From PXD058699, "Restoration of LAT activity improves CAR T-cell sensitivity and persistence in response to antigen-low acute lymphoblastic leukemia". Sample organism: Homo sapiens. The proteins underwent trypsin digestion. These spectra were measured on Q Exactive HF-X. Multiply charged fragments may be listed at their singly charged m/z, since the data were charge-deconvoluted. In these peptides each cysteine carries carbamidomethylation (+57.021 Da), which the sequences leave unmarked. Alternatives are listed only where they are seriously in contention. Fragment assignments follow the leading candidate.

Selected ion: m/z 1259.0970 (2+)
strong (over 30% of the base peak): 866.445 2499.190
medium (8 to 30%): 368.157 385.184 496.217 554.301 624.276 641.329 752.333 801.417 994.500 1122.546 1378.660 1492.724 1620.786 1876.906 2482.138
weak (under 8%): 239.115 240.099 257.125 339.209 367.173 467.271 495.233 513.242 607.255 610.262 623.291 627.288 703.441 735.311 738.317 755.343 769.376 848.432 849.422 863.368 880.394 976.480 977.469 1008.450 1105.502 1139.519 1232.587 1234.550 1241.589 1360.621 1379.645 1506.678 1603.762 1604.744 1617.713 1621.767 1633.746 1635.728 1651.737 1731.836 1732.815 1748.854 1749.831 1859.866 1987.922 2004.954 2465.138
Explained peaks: 339.209 (y(3)), 467.271 (y(4)), 554.301 (y(5)), 641.329 (y(6)), 866.445 (y(8)), 994.500 (y(9)), 1122.546 (y(10)), 1378.660 (y(12)), 1492.724 (y(13)), 1620.786 (y(14)), 1748.854 (y(15)), 1876.906 (y(16)), 2004.954 (y(17)), 257.125 (b(2)), 385.184 (b(3)), 513.242 (b(4)), 1139.519 (b(9)), 1651.737 (b(13)), 848.432 (y(8)-H2O), 849.422 (y(8)-NH3), 976.480 (y(9)-H2O), 977.469 (y(9)-NH3), 1603.762 (y(14)-NH3), 1731.836 (y(15)-NH3), 1987.922 (y(17)-NH3), 239.115 (b(2)-H2O), 240.099 (b(2)-NH3), 367.173 (b(3)-H2O), 368.157 (b(3)-NH3), 495.233 (b(4)-H2O), 496.217 (b(4)-NH3), 623.291 (b(5)-H2O), 624.276 (b(5)-NH3), 752.333 (b(6)-NH3), 880.394 (b(7)-NH3), 1008.450 (b(8)-NH3), 1506.678 (b(12)-NH3), 1633.746 (b(13)-H2O), 1859.866 (b(15)-NH3)
Top hit: QQQQQQQQNQQQQPQSSQGTR(+6.02), probability 99%
Precursor mass error: -0.5 ppm; Protein match: MYND-type zinc finger-containing chromatin reader ZMYND8 (ZMYND8, Q9ULU4); Residues: 840-860; Observed mass: 2516.179 Da; Order not fixed by the main ion series: P14-Q15, G19-R21